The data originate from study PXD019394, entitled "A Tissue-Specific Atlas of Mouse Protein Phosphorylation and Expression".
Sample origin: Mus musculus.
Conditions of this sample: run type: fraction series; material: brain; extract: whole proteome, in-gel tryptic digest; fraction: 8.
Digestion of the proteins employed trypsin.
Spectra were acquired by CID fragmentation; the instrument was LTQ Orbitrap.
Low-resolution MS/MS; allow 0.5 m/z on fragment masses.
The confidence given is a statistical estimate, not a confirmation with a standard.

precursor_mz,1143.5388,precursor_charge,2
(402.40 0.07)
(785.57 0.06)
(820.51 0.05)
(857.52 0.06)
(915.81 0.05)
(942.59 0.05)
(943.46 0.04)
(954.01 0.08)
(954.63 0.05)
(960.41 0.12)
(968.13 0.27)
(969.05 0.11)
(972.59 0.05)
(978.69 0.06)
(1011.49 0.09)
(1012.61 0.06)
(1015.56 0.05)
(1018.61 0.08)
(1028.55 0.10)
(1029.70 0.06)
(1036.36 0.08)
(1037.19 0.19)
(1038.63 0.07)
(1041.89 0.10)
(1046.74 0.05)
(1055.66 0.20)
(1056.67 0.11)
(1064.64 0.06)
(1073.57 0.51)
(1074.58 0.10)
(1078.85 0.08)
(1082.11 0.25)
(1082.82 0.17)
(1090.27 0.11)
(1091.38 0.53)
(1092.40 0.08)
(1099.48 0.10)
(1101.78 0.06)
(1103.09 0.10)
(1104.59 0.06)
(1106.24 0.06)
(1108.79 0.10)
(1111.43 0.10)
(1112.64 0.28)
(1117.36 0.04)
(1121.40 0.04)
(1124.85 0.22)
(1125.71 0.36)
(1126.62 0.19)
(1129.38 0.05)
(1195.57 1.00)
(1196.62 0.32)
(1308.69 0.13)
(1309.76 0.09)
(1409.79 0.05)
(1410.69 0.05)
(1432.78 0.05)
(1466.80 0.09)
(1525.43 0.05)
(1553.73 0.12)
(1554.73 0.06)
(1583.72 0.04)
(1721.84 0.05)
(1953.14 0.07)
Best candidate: TLSQSSESGTLPSGPPGHTMEVS, very high, 99%
Molecular formula: C94H152N26O38S; Explained intensity: 49%; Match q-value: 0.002; Taxon: Mus musculus; Specificity: one end was not made by the enzyme
Ion assignments: 402.40 [a4] | 820.51 [b8] | 857.52 [y8] | 954.63 [y9] | 960.41 [b10-H2O] | 968.13 [b20-H2O++] | 978.69 [b10] | 1011.49 [y10] | 1012.61 [y10 isotope] | 1036.36 [y21++] | 1073.57 [b11-H2O] | 1091.38 [b11 or b22++] | 1195.57 [y12] | 1196.62 [y12 isotope] | 1308.69 [y13] | 1309.76 [y13 isotope] | 1409.79 [y14] | 1410.69 [y14 isotope] | 1466.80 [y15] | 1553.73 [y16] | 1554.73 [y16 isotope] | 1583.72 [b17] | 1953.14 [b20]